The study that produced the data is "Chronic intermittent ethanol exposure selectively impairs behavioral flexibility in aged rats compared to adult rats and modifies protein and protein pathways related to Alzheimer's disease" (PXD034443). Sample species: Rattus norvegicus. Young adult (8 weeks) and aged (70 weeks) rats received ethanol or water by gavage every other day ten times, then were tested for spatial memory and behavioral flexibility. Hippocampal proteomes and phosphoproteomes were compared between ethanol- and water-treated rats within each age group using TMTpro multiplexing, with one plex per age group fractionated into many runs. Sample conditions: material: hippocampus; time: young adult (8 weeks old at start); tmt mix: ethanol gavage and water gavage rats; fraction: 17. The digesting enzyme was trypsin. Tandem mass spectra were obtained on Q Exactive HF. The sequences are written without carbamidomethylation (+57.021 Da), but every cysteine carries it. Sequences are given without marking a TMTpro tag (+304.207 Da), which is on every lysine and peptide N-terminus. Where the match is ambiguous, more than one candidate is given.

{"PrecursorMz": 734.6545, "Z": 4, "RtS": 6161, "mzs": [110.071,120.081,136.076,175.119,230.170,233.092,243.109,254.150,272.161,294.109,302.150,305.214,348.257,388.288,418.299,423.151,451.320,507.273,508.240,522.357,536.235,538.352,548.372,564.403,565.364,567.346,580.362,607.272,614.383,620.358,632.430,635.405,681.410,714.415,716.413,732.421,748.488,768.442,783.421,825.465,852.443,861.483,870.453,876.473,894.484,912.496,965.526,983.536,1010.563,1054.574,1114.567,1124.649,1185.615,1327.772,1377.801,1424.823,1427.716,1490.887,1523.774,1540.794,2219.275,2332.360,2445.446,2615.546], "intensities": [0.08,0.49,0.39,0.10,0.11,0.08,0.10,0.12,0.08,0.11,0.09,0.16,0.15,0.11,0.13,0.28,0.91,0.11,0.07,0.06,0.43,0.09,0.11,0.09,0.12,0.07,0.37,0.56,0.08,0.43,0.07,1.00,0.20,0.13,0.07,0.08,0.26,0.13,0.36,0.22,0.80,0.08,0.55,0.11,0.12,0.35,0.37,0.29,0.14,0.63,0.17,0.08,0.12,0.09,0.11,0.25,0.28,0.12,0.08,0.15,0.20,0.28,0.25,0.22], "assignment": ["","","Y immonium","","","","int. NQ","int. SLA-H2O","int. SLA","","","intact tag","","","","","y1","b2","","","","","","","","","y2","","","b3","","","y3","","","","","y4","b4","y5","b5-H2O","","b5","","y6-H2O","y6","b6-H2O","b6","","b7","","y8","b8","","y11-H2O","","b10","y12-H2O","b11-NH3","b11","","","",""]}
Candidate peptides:
1. DSIYSLAMNQLGTIIVSGSTEK 0.99
Chemical formula: C116[13C]14H217N27[15N]4O42S; Bonds covered: 16 of 21; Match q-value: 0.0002; From protein: WD repeat-containing protein 48 (Wdr48, A6I3Y0); Location: 169-190; Organism: Rattus norvegicus; Precursor neutral mass: 2934.589 Da